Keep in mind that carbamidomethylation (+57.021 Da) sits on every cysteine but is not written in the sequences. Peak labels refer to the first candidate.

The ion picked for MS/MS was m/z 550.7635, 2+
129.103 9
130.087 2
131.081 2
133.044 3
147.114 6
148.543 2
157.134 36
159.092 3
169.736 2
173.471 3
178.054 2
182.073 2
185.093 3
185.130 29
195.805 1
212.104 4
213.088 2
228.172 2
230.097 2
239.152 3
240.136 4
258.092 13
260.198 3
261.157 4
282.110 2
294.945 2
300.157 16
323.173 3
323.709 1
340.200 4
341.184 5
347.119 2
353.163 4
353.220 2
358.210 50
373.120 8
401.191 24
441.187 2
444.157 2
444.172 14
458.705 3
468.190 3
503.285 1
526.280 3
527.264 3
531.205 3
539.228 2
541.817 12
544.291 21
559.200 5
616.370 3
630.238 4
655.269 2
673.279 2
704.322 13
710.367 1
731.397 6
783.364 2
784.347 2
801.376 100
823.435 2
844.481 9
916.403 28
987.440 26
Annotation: 147.114 is y1 +K, 261.157 is y2 +N, 358.210 is y3 +P, 544.291 is y4 +W, 704.322 is y5 +C, 801.376 is y6 +P, 401.191 is y6 2+, 916.403 is y7 +D, 458.705 is y7 2+, 987.440 is y8 +A, 185.130 is b2 +IA, 300.157 is b3 +D, 129.103 is y1-H2O, 130.087 is y1-NH3, 340.200 is y3-H2O, 341.184 is y3-NH3, 526.280 is y4-H2O, 527.264 is y4-NH3, 784.347 is y6-NH3, 539.228 is b5-H2O, 157.134 is a2, 185.093 is int. DP-CO, 212.104 is int. PN, 213.088 is int. DP, 230.097 is int. PC-CO, 258.092 is int. PC, 347.119 is int. CW, 373.120 is int. DPC, 444.157 is int. ADPC, 444.172 is int. PCW, 559.200 is int. DPCW, 655.269 is int. PCWPN, 133.044 is imm(C(cam)), 159.092 is imm(W)
Proposed peptide: IADPCWPNK
Assignment confidence: 99%
Other possibilities: n/a
Bonds covered: 8 of 8; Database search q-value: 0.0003; Observed mass: 1099.512 Da

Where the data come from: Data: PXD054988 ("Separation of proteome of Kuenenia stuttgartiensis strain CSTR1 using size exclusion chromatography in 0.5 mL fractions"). The sample originates from Candidatus Kuenenia stuttgartensis. The sample: run type: fraction series; strain: CSTR1; material: cell extract; extract: size exclusion fraction F17 (0.5 mL); fraction: F17. The peptides result from digestion with trypsin. Note that the data were acquired on Orbitrap Fusion with HCD fragmentation.